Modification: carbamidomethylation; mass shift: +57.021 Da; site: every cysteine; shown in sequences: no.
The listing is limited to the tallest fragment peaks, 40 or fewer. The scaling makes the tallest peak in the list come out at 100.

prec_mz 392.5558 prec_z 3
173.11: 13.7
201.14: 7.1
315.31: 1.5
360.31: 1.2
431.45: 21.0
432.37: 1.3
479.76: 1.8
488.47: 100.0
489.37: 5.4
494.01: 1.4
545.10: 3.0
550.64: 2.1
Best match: SIMENLKGRK
Conf.: 90%
Alternative assignments: n/a
Modifications: none
Elemental formula: C49H90N16O15S
Calculated mass: 1174.6492 Da
Cleavages seen: 3 of 9
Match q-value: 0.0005
Source protein: Cilia- and flagella-associated protein 46 (CFAP46, Q8IYW2)
Position in protein: 995-1004
Peak annotations: 173.11 -> a2 | 201.14 -> b2 | 360.31 -> y3 | 488.47 -> y4 or y8^2 | 545.10 -> y9^2

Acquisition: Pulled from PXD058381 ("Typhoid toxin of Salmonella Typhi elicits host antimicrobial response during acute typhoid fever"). Organism of origin: Homo sapiens. Plasma proteomics of human participants challenged with wild-type toxigenic or toxin-negative Salmonella Typhi, compared with uninfected baseline samples. The study asks which host proteins are released in response to typhoid toxin during bacteraemia. Sample conditions: material: blood plasma, immunodepleted of 14 abundant proteins. Cleavage enzyme: trypsin. Instrument: LTQ Orbitrap Elite (fragmentation by CID). Fragment m/z values are accurate only to about 0.5.